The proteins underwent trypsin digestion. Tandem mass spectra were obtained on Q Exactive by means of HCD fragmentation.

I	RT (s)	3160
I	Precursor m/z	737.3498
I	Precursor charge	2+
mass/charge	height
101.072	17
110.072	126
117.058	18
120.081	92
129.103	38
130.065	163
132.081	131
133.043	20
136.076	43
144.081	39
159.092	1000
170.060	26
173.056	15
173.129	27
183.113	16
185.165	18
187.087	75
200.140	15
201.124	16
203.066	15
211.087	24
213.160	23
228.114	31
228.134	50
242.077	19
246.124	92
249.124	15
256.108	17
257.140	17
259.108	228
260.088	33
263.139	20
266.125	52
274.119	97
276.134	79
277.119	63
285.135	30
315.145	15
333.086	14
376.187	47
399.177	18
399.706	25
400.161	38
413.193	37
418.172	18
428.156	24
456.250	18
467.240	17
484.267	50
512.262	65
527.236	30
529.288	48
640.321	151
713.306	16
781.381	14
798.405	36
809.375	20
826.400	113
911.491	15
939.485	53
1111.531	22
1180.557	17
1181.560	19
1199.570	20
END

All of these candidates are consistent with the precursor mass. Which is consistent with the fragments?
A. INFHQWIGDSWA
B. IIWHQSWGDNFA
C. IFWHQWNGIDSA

A
Matched b and y ions by option: 7 for A, 0 for B and 0 for C.

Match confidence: high, 99%
Peak identities: 101.07 (Q immonium), 110.07 (H immonium), 120.08 (F immonium), 159.09 (W immonium), 173.06 (internal GD), 200.14 (a_2+), 203.07 (internal DS), 228.13 (b_2+), 242.08 (internal GDS-H2O), 246.12 (internal SW-CO), 256.11 (internal SW-H2O), 257.14 (internal FH-CO), 260.09 (internal GDS), 266.13 (internal HQ), 274.12 (internal SW), 276.13 (y_2+), 285.14 (internal FH), 315.15 (internal QW), 399.18 (internal NFH), 413.19 (internal FHQ), 484.27 (a_4+), 512.26 (b_4+), 527.24 (internal NFHQ), 640.32 (b_5+), 798.41 (a_6+), 809.38 (b_6-NH3+), 826.40 (b_6+), 911.49 (a_7+), 939.49 (b_7+), 1111.53 (b_9+), 1180.56 (b_10-H2O+), 1181.56 (b_10-H2O+ M+1)